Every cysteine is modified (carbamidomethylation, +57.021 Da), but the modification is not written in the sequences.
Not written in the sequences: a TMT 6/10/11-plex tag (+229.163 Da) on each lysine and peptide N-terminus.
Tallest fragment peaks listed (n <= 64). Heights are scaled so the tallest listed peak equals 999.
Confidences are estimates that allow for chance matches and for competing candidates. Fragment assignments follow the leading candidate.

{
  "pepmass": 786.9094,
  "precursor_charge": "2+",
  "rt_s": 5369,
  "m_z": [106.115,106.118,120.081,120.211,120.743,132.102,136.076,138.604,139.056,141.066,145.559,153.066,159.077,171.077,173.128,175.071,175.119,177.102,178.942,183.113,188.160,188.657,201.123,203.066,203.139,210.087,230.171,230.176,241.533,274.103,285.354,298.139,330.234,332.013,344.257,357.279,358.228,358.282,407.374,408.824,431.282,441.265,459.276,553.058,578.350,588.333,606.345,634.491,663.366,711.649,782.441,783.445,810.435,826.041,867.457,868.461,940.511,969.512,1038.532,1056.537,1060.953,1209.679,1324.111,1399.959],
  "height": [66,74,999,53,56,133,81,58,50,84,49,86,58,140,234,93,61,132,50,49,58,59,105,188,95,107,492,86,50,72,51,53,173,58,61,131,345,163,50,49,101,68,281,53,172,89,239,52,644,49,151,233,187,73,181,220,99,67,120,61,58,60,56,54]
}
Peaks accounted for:
| m/z | ion |
|---|---|
| 132.102 | y1 +L |
| 203.139 | y2 +A |
| 358.228 | b1 +Q |
| 459.276 | b2 +T |
| 606.345 | b3 +F |
| 663.366 | b4 +G |
| 810.435 | b5 +F |
| 867.457 | b6 +G |
| 441.265 | b2-H2O |
| 588.333 | b3-H2O |
| 330.234 | a1 |
| 431.282 | a2 |
| 578.350 | a3 |
| 782.441 | a5 |
| 141.066 | int GT-H2O |
| 159.077 | int GT |
| 173.128 | int SI-CO |
| 175.071 | int SD-CO |
| 183.113 | int SI-H2O |
| 201.123 | int SI |
| 203.066 | int SD |
| 274.103 | int SDA |
| 120.081 | F immonium |
| 230.171 | tag ion |
Peptide call: QTFGFGTSISDAL (high)
Chemical formula: C68[13C]4H110N15[15N]O23; Explained intensity: 62%

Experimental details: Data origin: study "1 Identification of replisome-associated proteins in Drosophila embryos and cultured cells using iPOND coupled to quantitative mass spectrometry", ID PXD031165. The biological material was derived from Drosophila melanogaster. Conditions of this sample: material: whole embryos; time: 3-5 h after egg laying (post-MZT); extract: iPOND streptavidin pull-down of EdU-labelled nascent chromatin; multiplexed conditions: EdU pulse and thymidine chase replicates. The peptides come from proteins digested with trypsin. Fragmentation type: HCD.